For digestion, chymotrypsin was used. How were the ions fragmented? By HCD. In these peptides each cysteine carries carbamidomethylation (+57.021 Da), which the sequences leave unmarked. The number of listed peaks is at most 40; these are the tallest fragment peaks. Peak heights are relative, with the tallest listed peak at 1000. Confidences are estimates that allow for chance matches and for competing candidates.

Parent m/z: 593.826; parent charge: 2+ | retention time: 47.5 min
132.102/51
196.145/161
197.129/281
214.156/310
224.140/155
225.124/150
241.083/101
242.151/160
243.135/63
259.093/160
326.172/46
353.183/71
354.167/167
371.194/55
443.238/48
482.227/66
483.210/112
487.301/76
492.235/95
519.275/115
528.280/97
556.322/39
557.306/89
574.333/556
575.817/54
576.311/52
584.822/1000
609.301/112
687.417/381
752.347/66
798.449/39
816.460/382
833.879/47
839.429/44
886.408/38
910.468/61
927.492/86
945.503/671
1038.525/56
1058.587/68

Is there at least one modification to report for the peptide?
No, nothing to report.

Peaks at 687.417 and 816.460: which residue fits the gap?
gap=129.043; residue=glutamate (E); residue mass=129.043

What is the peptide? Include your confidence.
QLEEISRAQL - 99%

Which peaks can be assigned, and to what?
y_1 (132.10), y_4 (487.30), y_5 (574.33), y_6 (687.42), y_7 (816.46), y_8 (945.50), y_9 (1058.59), b_2 (242.15), b_3 (371.19), b_8 (927.49), b_9++ (528.28), y_2-NH3 (243.14), y_5-H2O (556.32), y_5-NH3 (557.31), y_7-H2O (798.45), b_2-H2O (224.14), b_2-NH3 (225.12), b_3-H2O (353.18), b_3-NH3 (354.17), b_4-H2O (482.23), b_4-NH3 (483.21), b_7-NH3 (839.43), b_8-NH3 (910.47), b_9-NH3 (1038.53), b_9-H2O++ (519.28), a_2 (214.16), parent-H2O++ (584.82), internal-EE-H2O (241.08), internal-EE (259.09), internal-SRAQ (443.24)

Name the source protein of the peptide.
Alpha-2-HS-glycoprotein (AHSG, P02765), residues 181 to 190.